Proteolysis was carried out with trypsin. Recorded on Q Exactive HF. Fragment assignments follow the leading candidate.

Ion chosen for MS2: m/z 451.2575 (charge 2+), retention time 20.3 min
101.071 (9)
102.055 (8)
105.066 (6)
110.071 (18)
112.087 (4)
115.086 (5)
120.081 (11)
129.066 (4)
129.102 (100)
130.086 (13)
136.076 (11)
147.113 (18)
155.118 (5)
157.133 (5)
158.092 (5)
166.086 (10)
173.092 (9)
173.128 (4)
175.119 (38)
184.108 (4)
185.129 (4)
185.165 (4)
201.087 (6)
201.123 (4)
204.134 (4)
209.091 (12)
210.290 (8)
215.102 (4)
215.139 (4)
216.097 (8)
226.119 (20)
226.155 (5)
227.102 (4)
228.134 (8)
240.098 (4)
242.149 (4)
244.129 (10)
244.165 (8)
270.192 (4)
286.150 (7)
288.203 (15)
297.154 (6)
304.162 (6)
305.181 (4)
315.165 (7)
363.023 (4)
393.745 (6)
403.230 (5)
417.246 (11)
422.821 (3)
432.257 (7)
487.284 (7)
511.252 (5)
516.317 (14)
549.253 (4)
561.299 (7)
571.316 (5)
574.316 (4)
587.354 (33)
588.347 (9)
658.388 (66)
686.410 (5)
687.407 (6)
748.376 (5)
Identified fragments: 175.119 -> y1+ +R; 304.162 -> y2+ +E; 417.246 -> y3+ +L; 516.317 -> y4+ +V; 587.354 -> y5+ +A; 658.388 -> y6+ +A; 393.745 -> y7++ +K; 244.129 -> b2+ +DK; 315.165 -> b3+ +A; 158.092 -> y1-NH3+; 286.150 -> y2-H2O+; 226.119 -> b2-H2O+; 227.102 -> b2-NH3+; 297.154 -> b3-H2O+; 242.149 -> internal AAV; 102.055 -> Imm-E; 112.087 -> Imm-R-NH3
Candidates, best first: {"DKAAVLER": "very strong"}
PTMs: none
Monoisotopic mass: 900.5029 Da
Precursor error: -2.7 ppm
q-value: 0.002
Neutral mass: 900.500 Da
Order not shown by the fragments: none